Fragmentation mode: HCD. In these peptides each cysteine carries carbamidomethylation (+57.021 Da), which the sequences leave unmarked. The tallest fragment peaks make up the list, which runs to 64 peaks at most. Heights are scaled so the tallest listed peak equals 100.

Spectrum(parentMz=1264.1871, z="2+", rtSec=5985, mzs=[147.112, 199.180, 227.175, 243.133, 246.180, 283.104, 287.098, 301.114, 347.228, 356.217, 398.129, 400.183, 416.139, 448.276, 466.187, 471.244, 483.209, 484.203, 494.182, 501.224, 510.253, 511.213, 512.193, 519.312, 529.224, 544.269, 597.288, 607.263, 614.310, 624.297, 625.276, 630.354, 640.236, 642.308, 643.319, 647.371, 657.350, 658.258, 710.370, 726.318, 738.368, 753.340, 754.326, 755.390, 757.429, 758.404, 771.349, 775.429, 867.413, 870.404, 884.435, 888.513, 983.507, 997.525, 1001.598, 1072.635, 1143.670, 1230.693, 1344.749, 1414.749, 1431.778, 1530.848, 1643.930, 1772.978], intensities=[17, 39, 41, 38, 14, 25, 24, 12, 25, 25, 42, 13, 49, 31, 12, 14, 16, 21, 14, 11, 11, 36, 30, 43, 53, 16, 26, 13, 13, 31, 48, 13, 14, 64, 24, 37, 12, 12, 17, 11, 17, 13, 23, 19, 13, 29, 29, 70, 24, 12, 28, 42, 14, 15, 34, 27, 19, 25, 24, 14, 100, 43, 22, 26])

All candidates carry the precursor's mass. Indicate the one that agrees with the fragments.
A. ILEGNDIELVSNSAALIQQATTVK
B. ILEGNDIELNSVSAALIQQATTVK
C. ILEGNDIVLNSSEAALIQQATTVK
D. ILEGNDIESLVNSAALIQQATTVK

It is A, ILEGNDIELVSNSAALIQQATTVK. Looking at matched b and y ions, we get 23 for A, 21 for B, 16 for C and 20 for D.

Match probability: 0.99
Fragment annotation:
147.11: y1
246.18: y2
347.23: y3
448.28: y4
519.31: y5
647.37: y6
775.43: y7
888.51: y8
1001.60: y9
1072.64: y10
1143.67: y11
1230.69: y12
1344.75: y13
1431.78: y14
1530.85: y15
1643.93: y16
1772.98: y17
227.18: b2
356.22: b3
642.31: b6
755.39: b7
884.44: b8
997.53: b9
758.40: y7-NH3
1414.75: y14-NH3
510.25: b5-NH3
624.30: b6-H2O
625.28: b6-NH3
738.37: b7-NH3
867.41: b8-NH3
199.18: a2
614.31: a6
243.13: LE internal
283.10: EGN-H2O internal
287.10: GND internal
301.11: EGN internal
400.18: GNDI internal
416.14: EGND internal
471.24: DIEL internal